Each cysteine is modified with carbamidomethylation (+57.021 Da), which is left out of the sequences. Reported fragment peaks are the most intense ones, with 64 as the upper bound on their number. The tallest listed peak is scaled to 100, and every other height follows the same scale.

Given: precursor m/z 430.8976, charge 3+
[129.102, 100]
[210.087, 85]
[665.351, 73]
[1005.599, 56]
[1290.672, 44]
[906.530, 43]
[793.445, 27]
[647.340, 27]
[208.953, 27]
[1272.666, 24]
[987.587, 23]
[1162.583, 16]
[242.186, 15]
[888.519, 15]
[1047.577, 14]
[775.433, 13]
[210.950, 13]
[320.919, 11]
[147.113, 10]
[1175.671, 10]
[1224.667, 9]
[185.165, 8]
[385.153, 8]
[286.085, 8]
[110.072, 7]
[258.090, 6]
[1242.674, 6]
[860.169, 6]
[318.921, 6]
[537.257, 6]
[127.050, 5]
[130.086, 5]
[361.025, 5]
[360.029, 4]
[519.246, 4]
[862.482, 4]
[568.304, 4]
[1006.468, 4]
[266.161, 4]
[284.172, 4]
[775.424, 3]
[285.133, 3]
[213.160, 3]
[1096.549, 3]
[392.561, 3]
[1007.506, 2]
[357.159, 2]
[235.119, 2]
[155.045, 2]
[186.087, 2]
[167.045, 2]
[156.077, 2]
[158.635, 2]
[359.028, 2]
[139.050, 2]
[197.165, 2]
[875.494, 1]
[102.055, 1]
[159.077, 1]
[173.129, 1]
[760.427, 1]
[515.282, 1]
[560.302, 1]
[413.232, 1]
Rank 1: N[-17.0265]GMVLKPHFHK
P(correct): 70%
Lower-ranked matches: none close
Neutral mass: 1289.671 Da
Matched peaks: 147.113 -> y1 +K | 284.172 -> y2 +H | 568.304 -> y4 +HF | 665.351 -> y5 +P | 793.445 -> y6 +K | 906.530 -> y7 +L | 1005.599 -> y8 +V | 155.045 -> b2 +N[-17.0265]G | 286.085 -> b3 +M | 385.153 -> b4 +V | 1007.506 -> b9 | 129.102 -> y1-H2O | 130.086 -> y1-NH3 | 266.161 -> y2-H2O | 413.232 -> y3-H2O | 127.050 -> a2 | 258.090 -> a3 | 357.159 -> a4 | 1290.672 -> precursor | 519.246 -> internal PHFH | 110.072 -> imm. H

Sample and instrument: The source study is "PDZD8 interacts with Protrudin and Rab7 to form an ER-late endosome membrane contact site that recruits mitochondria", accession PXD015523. Species of origin: Homo sapiens. Recorded for this sample: strain: HCT116; material: cells; treatment: DSP crosslinking; extract: immunoprecipitation, on-bead tryptic digest. Proteolysis was carried out with trypsin. Acquisition instrument: Q Exactive Plus. Fragments with a clear isotope pattern were recalculated as singly charged ions.